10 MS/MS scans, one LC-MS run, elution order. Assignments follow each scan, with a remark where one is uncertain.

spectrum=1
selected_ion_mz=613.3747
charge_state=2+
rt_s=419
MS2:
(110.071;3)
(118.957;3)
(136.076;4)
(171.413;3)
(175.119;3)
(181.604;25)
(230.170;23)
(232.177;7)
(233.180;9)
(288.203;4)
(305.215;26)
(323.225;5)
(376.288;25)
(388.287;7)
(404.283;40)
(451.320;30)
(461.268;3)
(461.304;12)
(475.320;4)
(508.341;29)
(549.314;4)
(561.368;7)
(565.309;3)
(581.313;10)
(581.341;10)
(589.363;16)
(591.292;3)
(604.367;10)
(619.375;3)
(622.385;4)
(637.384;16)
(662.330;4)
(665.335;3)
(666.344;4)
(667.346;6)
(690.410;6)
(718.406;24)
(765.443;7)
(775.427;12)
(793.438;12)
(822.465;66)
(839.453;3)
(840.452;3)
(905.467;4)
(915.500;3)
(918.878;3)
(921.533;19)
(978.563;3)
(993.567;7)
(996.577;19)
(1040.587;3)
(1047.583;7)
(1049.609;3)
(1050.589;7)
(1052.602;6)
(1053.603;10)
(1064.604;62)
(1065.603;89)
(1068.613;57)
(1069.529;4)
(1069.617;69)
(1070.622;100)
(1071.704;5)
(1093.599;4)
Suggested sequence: unassigned

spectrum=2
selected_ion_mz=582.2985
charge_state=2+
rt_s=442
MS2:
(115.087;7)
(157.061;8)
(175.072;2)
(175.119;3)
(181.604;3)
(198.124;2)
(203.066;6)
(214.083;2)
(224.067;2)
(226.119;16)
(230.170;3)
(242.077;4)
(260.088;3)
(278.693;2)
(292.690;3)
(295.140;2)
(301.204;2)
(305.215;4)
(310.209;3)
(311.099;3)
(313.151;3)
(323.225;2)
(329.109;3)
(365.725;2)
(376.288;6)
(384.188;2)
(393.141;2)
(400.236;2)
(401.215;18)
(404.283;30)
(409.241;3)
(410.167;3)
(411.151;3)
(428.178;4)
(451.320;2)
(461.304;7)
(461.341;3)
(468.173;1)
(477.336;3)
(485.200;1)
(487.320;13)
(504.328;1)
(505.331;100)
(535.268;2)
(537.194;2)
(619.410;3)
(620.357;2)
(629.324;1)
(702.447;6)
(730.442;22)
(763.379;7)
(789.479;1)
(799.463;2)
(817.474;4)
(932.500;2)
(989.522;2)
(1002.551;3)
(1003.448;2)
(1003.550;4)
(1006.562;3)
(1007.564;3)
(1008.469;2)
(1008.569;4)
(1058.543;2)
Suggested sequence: no confident match

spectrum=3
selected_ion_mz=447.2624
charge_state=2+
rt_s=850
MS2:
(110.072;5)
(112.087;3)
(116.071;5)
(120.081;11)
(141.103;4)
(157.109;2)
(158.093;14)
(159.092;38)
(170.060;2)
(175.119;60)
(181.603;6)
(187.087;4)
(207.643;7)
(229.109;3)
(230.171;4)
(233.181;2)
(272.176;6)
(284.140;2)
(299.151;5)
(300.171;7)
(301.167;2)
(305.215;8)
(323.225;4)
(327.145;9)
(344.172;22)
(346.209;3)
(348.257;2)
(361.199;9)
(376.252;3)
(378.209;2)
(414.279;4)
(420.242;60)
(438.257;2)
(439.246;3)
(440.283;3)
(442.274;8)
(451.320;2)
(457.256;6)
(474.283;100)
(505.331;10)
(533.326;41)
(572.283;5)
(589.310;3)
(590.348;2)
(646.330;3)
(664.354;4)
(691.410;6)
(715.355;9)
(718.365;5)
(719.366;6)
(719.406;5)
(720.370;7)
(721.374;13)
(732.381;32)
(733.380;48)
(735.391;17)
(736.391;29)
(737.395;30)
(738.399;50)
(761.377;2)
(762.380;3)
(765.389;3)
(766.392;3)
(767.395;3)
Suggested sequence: no peptide assigned

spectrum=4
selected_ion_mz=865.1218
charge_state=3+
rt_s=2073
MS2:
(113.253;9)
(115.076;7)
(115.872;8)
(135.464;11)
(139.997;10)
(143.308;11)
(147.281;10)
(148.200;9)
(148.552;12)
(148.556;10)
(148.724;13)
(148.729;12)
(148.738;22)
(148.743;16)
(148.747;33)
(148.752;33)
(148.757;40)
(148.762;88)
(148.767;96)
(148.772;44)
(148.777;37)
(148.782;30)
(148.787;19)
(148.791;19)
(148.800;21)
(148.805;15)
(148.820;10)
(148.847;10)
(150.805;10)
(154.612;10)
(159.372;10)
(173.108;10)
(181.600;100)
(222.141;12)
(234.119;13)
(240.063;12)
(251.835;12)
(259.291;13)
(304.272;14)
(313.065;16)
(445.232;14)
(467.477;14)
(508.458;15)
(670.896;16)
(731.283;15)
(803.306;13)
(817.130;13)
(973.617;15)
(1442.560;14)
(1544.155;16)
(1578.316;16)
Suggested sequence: no confident match

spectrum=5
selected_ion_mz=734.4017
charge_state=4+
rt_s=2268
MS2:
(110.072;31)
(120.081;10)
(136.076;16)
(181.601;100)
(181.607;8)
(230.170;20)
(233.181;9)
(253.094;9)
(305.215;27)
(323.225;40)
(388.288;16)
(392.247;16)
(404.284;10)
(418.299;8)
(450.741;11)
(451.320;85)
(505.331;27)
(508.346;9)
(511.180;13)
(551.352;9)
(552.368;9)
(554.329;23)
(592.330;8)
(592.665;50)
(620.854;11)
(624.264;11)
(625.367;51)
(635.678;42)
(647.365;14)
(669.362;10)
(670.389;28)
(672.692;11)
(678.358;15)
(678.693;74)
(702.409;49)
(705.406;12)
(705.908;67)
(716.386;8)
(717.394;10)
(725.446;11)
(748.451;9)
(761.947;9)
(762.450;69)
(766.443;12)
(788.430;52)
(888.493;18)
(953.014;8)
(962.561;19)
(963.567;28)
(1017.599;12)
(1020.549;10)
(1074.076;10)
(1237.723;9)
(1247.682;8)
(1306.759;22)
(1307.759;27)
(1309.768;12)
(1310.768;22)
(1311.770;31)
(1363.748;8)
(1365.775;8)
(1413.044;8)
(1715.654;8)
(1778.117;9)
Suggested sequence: no peptide assigned

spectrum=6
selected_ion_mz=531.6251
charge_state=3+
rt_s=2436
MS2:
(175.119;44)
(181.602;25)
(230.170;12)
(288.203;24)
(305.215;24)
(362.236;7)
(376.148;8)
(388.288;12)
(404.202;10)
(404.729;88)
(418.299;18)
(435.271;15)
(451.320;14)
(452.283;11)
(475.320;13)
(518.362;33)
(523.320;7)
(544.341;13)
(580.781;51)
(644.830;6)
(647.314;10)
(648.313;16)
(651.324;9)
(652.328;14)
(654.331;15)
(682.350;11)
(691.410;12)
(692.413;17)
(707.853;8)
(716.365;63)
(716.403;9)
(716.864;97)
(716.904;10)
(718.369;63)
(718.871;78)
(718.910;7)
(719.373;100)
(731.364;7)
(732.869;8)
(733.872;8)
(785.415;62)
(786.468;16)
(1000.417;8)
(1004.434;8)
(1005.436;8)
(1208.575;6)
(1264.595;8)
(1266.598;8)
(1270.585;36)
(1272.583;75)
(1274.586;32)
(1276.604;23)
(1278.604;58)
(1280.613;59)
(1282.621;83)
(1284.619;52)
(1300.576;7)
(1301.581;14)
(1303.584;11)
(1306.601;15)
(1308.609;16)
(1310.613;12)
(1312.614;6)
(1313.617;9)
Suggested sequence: no reliable match

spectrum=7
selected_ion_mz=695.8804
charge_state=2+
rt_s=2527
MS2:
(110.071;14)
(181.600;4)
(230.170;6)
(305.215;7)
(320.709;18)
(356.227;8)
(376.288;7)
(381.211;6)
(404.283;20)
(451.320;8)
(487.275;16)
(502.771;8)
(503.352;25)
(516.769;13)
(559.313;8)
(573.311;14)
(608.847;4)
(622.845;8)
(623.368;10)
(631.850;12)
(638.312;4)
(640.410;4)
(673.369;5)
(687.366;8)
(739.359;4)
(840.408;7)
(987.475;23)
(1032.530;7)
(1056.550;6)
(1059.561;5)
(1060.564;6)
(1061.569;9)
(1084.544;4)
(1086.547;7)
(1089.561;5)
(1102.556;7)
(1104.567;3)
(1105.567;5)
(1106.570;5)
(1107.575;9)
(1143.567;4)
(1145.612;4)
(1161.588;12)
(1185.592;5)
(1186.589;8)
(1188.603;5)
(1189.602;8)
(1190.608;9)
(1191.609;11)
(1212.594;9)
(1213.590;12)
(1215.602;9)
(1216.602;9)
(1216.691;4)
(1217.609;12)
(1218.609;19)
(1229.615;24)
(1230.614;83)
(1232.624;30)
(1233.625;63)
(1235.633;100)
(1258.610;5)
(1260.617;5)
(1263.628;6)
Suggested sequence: unknown

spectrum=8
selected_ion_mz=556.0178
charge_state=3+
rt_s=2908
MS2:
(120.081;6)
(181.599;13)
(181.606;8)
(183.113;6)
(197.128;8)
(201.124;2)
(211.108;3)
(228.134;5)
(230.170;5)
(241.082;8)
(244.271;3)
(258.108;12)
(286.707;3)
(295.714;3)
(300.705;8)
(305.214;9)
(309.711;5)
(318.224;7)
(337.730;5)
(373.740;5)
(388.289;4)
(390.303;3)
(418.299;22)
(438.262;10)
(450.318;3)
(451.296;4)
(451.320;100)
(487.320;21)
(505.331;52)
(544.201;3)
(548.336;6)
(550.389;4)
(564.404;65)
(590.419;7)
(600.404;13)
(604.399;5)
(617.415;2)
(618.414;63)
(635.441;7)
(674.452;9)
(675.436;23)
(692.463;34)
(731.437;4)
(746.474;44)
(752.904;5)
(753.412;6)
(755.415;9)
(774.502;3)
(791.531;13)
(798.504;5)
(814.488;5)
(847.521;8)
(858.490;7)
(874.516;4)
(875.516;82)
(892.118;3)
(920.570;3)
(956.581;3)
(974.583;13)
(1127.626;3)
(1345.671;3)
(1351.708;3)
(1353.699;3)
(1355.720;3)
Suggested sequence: [TMTpro]-LSLQEVQLK[TMTpro] (confidence 0.99)
Calculated mass: 1665.0322 Da
Residues whose order the peaks leave open: none
Peak assignments: 451.320 y1 | 564.404 y2 | 692.463 y3 | 791.531 y4 | 920.570 y5 | 418.299 b1 | 505.331 b2 | 618.414 b3 | 746.474 b4 | 875.516 b5 | 974.583 b6 | 674.452 y3-H2O | 675.436 y3-NH3 | 774.502 y4-NH3 | 487.320 b2-H2O | 600.404 b3-H2O | 858.490 b5-NH3 | 956.581 b6-H2O | 390.303 a1 | 590.419 a3 | 847.521 a5 | 183.113 int(SL-H2O) | 201.124 int(SL) | 228.134 int(VQ) | 258.108 int(QE) | 305.214 whole tag

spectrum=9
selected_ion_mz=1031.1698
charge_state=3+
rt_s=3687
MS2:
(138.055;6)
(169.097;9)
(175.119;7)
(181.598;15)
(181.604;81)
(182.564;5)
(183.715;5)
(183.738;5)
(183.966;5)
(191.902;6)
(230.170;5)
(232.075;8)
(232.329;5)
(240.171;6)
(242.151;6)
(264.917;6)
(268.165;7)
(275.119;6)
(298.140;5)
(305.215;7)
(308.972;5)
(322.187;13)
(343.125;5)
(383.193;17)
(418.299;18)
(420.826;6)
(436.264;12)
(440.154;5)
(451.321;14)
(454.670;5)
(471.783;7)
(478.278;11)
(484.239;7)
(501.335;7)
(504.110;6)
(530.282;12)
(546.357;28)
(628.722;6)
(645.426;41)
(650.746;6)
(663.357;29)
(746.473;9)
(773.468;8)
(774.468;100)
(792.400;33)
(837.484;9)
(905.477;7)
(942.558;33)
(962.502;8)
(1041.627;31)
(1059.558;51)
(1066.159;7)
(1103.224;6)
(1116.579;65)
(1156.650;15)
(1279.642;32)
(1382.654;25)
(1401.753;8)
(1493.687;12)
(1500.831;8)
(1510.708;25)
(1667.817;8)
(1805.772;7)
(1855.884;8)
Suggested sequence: unidentified

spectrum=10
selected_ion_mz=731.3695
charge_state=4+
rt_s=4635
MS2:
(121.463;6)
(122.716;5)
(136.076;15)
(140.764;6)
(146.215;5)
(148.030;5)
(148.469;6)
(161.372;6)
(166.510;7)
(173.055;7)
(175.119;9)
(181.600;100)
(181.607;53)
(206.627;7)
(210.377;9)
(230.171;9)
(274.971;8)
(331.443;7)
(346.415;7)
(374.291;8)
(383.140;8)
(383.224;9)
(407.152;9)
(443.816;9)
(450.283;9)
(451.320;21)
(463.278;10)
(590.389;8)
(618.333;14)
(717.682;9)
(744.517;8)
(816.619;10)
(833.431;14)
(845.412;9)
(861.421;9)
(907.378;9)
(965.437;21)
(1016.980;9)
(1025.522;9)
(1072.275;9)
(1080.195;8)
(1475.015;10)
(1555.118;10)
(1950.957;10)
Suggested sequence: none found

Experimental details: The biological source of the sample is Mus musculus. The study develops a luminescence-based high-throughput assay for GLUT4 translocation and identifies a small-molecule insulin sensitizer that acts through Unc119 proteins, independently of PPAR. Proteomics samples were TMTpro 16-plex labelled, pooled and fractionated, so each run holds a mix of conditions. Sample details: multiplex: pooled TMTpro-16plex channels of mixed experimental conditions. For digestion, trypsin was used. Instrument = Orbitrap Eclipse; fragmentation = HCD.